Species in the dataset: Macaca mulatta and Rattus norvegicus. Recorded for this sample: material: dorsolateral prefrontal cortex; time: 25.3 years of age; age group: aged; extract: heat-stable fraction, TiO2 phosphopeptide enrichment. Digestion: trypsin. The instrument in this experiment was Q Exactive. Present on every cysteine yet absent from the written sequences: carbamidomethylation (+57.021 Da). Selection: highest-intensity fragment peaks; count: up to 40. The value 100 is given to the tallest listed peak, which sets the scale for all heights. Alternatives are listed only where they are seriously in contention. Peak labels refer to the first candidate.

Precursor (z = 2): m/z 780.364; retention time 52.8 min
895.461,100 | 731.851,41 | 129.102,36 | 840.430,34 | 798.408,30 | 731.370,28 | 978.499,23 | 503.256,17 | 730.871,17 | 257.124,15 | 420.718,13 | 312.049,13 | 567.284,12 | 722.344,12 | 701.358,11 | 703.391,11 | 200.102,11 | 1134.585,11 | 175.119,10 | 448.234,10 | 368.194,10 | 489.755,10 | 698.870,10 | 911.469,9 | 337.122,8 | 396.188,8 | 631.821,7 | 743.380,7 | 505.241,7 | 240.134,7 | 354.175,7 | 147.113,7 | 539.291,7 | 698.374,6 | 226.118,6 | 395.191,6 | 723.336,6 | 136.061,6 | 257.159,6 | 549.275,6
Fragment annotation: y(1) (175.12), b(2) (200.10), b(3) (257.12), y(9)(2+) (448.23), y(10)-H3PO4(2+) (489.76), y(5) (503.26), y(11)-H3PO4(2+) (539.29), b(7)-H3PO4 (567.28), y(14)-H3PO4(2+) (631.82), y(7) (701.36), p-H3PO4(2+) (731.37), y(8) (798.41), y(9) (895.46), y(10)-H3PO4 (978.50), y(12)-H3PO4 (1134.59)
Interpretation: AQGAGVT(+79.97)PPPTPSGSR, 99%
Mods: phosphorylation on T7
Chemical formula: C62H103N20O25P
Stretches of unproven order: A1-Q2, A4-T7, P10-T11, P12-S15